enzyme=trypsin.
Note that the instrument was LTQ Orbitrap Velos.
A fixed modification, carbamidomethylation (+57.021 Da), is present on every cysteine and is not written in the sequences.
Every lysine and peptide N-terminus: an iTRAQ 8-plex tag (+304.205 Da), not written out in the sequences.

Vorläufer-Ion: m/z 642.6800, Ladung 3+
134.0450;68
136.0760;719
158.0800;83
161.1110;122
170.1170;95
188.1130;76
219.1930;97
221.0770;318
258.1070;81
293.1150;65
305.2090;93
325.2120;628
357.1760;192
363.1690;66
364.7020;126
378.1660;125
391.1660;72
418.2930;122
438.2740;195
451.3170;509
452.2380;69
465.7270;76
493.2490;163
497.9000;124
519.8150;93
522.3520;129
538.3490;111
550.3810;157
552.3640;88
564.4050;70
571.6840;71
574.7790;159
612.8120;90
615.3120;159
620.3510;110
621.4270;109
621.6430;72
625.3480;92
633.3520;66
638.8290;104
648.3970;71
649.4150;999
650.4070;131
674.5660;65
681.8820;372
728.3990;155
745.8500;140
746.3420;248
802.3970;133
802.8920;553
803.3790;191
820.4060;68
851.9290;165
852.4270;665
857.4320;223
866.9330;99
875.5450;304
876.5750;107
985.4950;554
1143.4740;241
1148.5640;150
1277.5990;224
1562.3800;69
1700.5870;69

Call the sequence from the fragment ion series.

The precursor m/z of 642.6800 at charge 3+ translates to a neutral mass of 1925.018 Da.

We read the y series from the C-terminus, starting from water plus a proton (19.018):
y1 451.3170: +432.2992 = K(+304.21)
y2 552.3640: +101.0470 = T
y3 649.4150: +97.0510 = P
Beyond the last y ion, up to the whole peptide (MH+): 1276.61 = residues left unassigned

b series, N-terminal end first, starting from the mass of a proton (1.007):
b2 615.3120: +614.3047 = tentatively M(+15.99) + Y, after taking off the terminal +304.21, order unknown
b3 728.3990: +113.0870 = L/I
b4 857.4320: +129.0330 = E
b5 985.4950: +128.0630 = Q
b6 1148.5640: +163.0690 = Y
b7 1277.5990: +129.0350 = E
From the last b ion up to MH+ less water: 630.42 = residues left unassigned

Partial sequence: (614.3047 Da)LEQYEPTK. Mass does not tell L from I, so L stands for either.

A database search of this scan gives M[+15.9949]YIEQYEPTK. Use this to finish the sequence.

614.3047 = [+304.2054]-M[+15.9949]Y (calculated 614.304)
The whole peptide comes to 1925.007 Da, against 1925.018 measured.

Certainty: confident, 99%
Assigned peaks:
451.3170 y1
552.3640 y2
649.4150 y3
325.2120 y3++
615.3120 b2
728.3990 b3
857.4320 b4
985.4950 b5
1148.5640 b6
1277.5990 b7
136.0760 immonium Y
305.2090 cleaved tag